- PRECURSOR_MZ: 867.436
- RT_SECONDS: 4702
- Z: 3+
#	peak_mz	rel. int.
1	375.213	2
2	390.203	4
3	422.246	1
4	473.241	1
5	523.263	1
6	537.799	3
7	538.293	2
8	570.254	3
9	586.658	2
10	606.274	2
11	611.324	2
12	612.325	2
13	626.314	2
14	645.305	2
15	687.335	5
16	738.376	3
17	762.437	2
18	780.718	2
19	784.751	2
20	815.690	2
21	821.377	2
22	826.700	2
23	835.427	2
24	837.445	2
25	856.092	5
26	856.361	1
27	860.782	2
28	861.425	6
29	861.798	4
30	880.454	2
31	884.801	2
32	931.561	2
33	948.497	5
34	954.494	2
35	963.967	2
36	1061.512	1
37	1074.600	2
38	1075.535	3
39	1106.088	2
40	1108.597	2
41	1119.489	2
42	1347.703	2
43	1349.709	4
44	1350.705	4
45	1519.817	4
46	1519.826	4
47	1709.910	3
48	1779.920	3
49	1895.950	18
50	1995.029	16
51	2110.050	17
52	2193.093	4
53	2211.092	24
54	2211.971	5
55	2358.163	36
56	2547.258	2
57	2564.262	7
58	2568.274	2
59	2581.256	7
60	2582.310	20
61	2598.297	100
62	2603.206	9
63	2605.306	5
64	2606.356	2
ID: ELFTDVDNFGIQFPLDLDVKM[+15.9949]K
Estimated probability: 99%
Modifications: oxidation on M21
Monoisotopic mass: 2599.2880 Da
Explained intensity: 41%
Cleavages seen: 11 of 21
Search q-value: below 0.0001
Protein: Phospholipid scramblase 2 (PLSCR2, Q3ZBG9)
Taxon: Bos taurus
Neutral mass: 2599.286 Da
Order not shown by the fragments: E1-L2, D7-F9, G10-I11, P14-D16, L17-V19, K20-K22
Fragment matches:
m/z 422.246: y_3
m/z 375.213: y_6++
m/z 1074.600: y_9
m/z 537.799: y_9++
m/z 611.324: y_10++
m/z 1349.709: y_11
m/z 1519.817: y_13
m/z 1895.950: y_16
m/z 948.497: y_16++
m/z 1995.029: y_17
m/z 2110.050: y_18
m/z 2211.092: y_19
m/z 2358.163: y_20
m/z 390.203: b_3
m/z 606.274: b_5
m/z 2193.093: y_19-H2O
m/z 473.241: b_4-H2O
m/z 687.335: b_6-H2O
m/z 861.425: parent-H2O+++
m/z 1350.705: y_11 iso1

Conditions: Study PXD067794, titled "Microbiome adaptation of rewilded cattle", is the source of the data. The sample is from Bos taurus. Recorded for this sample: material: feces; setting: rewilded free-ranging herd, forest and coastal foraging; extract: microbial cell protein, in-gel tryptic digest. enzyme=trypsin. MS instrument: timsTOF Pro.